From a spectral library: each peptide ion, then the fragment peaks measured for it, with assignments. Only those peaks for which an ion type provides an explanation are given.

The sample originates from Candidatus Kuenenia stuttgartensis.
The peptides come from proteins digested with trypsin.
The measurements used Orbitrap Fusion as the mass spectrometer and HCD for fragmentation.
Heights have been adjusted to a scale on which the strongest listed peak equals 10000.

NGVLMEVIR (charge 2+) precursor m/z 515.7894
760.443 : 10000 y6
647.358 : 4653 y5
271.141 : 3289 b3
172.073 : 3040 b2
859.511 : 944 y7
254.115 : 848 b3-NH3
175.120 : 831 y1
387.273 : 799 y3
144.078 : 712 a2
916.533 : 536 y8
374.176 : 376 int LME
253.131 : 375 b3-H2O
243.146 : 334 a3
288.205 : 308 y2
271.178 : 286 y2-NH3
473.245 : 220 int VLME
261.092 : 212 int ME
Confidence: high, 99%